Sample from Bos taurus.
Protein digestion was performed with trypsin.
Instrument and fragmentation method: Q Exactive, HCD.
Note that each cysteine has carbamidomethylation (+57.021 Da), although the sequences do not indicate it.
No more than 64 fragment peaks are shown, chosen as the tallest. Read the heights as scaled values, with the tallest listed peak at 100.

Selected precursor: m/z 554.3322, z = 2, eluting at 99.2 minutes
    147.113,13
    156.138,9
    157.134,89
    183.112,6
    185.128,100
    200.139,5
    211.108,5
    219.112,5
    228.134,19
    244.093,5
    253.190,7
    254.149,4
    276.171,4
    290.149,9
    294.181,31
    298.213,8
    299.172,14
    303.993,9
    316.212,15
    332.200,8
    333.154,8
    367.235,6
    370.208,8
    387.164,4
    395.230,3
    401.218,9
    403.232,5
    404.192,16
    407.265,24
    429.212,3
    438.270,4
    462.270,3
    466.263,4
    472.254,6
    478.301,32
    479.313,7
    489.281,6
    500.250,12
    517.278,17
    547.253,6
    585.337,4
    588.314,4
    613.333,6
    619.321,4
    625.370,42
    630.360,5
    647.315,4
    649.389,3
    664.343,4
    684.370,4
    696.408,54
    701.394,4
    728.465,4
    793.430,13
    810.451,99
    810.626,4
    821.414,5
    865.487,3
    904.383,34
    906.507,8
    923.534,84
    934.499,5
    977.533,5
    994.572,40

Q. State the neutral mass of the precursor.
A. Result 1106.650 Da; calc: (m/z − 1.00728) × 2.

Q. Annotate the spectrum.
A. 147.113 y1 | 157.134 a2 | 185.128 b2 | 200.139 LN-CO internal | 219.112 AF internal | 228.134 LN internal | 276.171 y2-H2O | 290.149 AFA internal | 294.181 y2 | 298.213 b3 | 299.172 ALN internal | 333.154 NAF internal | 370.208 ALNA internal | 395.230 b4-NH3 | 403.232 AFAL internal | 404.192 NAFA internal | 407.265 y3 | 462.270 y8 2+ | 466.263 b5-NH3 | 478.301 y4 | 489.281 y9-NH3 2+ | 613.333 b6-NH3 | 625.370 y5 | 630.360 b6 | 684.370 b7-NH3 | 696.408 y6 | 701.394 b7 | 793.430 y7-NH3 | 810.451 y7 | 906.507 y8-NH3 | 923.534 y8 | 994.572 y9

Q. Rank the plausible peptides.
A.
1. LALNAFALFK (confidence 99%)